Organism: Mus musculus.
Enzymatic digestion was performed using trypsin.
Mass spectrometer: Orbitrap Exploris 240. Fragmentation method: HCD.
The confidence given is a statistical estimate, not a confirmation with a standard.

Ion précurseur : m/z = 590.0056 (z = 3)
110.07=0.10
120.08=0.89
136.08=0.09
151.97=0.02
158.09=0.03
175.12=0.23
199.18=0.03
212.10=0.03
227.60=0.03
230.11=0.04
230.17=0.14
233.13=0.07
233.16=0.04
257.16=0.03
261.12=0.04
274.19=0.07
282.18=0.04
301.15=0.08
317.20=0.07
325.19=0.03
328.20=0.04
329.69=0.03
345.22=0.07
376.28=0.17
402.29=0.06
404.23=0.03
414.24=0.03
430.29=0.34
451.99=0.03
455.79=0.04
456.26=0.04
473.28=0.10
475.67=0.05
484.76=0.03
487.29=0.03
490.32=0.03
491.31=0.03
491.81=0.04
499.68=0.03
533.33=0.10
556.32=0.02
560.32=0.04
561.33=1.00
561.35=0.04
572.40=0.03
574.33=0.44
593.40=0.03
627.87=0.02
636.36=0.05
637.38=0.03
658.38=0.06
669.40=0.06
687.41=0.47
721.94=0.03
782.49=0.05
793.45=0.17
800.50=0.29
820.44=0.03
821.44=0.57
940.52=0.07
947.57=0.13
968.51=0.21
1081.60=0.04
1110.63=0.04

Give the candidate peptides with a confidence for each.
{"[TMT6plex]-SLMPYFLLTQAVR": 0.99}

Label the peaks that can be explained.
175.12 (y1) | 274.19 (y2) | 345.22 (y3) | 473.28 (y4) | 574.33 (y5) | 687.41 (y6) | 800.50 (y7) | 947.57 (y8) | 1110.63 (y9) | 317.20 (b1) | 430.29 (b2) | 561.33 (b3) | 658.38 (b4) | 821.44 (b5) | 968.51 (b6) | 1081.60 (b7) | 158.09 (y1-17) | 257.16 (y2-17) | 328.20 (y3-17) | 456.26 (y4-17) | 556.32 (y5-18) | 669.40 (y6-18) | 782.49 (y7-18) | 402.29 (a2) | 533.33 (a3) | 793.45 (a5) | 940.52 (a6) | 212.10 (TQ-18 internal) | 230.11 (TQ internal) | 233.13 (PY-28 internal) | 261.12 (PY internal) | 301.15 (TQA internal) | 414.24 (LTQA internal) | 120.08 (Imm-F) | 136.08 (Imm-Y) | 230.17 (intact tag)